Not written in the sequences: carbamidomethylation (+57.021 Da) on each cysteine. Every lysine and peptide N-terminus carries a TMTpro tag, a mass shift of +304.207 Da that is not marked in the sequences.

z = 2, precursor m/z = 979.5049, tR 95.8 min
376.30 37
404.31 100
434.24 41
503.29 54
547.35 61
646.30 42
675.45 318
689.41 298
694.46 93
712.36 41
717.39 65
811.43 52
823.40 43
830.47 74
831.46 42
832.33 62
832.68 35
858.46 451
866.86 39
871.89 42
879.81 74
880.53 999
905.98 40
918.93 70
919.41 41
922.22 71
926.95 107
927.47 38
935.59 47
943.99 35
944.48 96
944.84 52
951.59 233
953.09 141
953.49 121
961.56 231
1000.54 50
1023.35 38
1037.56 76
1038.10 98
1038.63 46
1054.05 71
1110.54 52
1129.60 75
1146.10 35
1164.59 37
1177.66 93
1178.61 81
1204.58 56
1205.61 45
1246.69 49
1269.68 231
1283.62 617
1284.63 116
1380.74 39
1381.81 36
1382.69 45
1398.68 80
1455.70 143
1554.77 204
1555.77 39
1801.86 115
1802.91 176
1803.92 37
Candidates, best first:
  VVGDGQFFDLGAWSR: 99%
Mods: only the fixed ones
Chemical formula: C84[13C]7H133N21[15N]2O25
Calculated monoisotopic mass: 1957.0019 Da
Backbone bonds with an ion: 7 of 14
Taxon: Streptomyces formicae
Neutral mass: 1956.995 Da
Residues the ladder does not order: G5-F7, F8-D9, G11-R15
Peak assignments: a1 (376.30), b1 (404.31), b2 (503.29), b4 (675.45), y6 (689.41), y8 (951.59), b9 (1269.68), y11 (1283.62), y11 isotope (1284.63), y12-H2O (1380.74), y12-H2O isotope (1381.81), b10 (1382.69), y12 (1398.68), y13 (1455.70), y14 (1554.77), y14 isotope (1555.77)

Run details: The sample was prepared from Streptomyces formicae. Sample details: material: whole-cell biomass; medium: SFM agar; time: 5 days growth. The sample was digested using trypsin. Recorded with CID fragmentation (instrument: Orbitrap Eclipse). Expect fragment mass errors of up to 0.5 m/z.